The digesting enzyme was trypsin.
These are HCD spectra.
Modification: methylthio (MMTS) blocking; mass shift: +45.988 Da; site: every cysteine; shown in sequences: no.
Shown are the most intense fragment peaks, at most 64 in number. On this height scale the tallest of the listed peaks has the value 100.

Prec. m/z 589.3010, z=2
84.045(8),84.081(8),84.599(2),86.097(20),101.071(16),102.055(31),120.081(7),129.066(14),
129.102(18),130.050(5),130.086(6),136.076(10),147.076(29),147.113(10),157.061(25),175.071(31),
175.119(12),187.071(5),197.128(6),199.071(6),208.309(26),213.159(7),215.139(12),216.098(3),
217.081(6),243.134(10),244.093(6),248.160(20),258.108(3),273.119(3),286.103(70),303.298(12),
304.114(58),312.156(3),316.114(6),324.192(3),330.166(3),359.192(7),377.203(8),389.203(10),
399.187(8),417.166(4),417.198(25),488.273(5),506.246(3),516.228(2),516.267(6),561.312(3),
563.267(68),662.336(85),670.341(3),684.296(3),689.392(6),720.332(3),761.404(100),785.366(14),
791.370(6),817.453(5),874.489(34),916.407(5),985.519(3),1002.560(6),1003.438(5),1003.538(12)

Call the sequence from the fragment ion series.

The precursor at m/z 589.3010 with charge 2+ has a neutral mass of 1176.587 Da.

y ladder, starting at 19.018 for water plus a proton, read from the C-terminus:
y1 147.113: +128.095 = K
y2 248.160: +101.047 = T
y3 377.203: +129.043 = E
y4 506.246: +129.043 = E
y5 563.267: +57.021 = G
y6 662.336: +99.069 = V
y7 761.404: +99.068 = V
y8 874.489: +113.085 = L/I
y9 1003.538: +129.049 = E
The whole peptide (MH+) lies 174.06 above the last y ion, matching possibly S + S

For the b series, read from the N-terminus and start from a proton (1.007):
b2 175.071: +174.064 = possibly S + S
b3 304.114: +129.043 = E
b4 417.198: +113.084 = L/I
b5 516.267: +99.069 = V

Sequence with mass gaps: <174.064>ELVVGEETK. Each L may be isoleucine.

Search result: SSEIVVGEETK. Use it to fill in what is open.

The gap of 174.064 is SS, calculated 174.064.
Calculated mass 1176.587 Da; observed 1176.587 Da.

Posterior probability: 99%
Peak assignments: y1 at 147.113, y2 at 248.160, y3 at 377.203, y4 at 506.246, y5 at 563.267, y6 at 662.336, y7 at 761.404, y8 at 874.489, y9 at 1003.538, b2 at 175.071, b3 at 304.114, b4 at 417.198, b5 at 516.267, y1-H2O at 129.102, y1-NH3 at 130.086, y3-H2O at 359.192, y9-H2O at 985.519, b2-H2O at 157.061, b3-H2O at 286.103, b4-H2O at 399.187, a2 at 147.076, a4 at 389.203, a5 at 488.273, internal-GE at 187.071, internal-SE-H2O at 199.071, internal-IV at 213.159, internal-EI-CO at 215.139, internal-SE at 217.081, internal-EI at 243.134, internal-SEI-H2O at 312.156, internal-GEE at 316.114, internal-SEI at 330.166, imm. E-H2O at 84.045, imm. K-NH3 at 84.081, imm. L/I at 86.097, imm. E at 102.055